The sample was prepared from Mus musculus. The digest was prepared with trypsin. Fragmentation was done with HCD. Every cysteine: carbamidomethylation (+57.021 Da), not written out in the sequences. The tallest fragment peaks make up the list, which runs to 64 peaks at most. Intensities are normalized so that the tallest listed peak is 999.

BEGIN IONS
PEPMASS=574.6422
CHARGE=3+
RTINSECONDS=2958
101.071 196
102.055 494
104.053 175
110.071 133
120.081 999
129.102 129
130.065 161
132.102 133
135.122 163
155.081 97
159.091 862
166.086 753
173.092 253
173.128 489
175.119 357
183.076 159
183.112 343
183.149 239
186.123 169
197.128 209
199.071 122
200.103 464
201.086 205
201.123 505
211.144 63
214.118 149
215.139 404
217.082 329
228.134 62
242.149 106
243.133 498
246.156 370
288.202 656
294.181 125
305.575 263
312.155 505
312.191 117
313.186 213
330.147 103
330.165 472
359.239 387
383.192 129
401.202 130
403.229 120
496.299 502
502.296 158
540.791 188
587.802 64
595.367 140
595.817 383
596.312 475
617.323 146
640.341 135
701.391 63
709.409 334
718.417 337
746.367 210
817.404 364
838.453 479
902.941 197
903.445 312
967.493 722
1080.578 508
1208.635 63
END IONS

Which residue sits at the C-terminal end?
Arginine, R.

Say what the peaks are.
175.119: y1 +R; 246.156: y2 +A; 359.239: y3 +L; 496.299: y4 +H; 595.367: y5 +V; 709.409: y6 +N; 838.453: y7 +E; 967.493: y8 +E; 1080.578: y9 +L; 540.791: y9(2+); 1208.635: y10 +Q; 640.341: y11(2+) +A; 201.123: b2 +LS; 330.165: b3 +E; 595.817: y10-H2O(2+); 596.312: y10-NH3(2+); 183.112: b2-H2O; 312.155: b3-H2O; 173.128: a2; 313.186: internal-LAQ; 401.202: internal-SELA; 101.071: Q immonium; 102.055: E immonium; 110.071: H immonium

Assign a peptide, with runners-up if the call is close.
LSELAQLEENVHLAR - 99%

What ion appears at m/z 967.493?
The identity of the m/z 967.493 peak is y8: the last 8 residues (EENVHLAR), charge 1+.

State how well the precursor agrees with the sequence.
Error in ppm: -3.5 (calculated m/z 574.6442).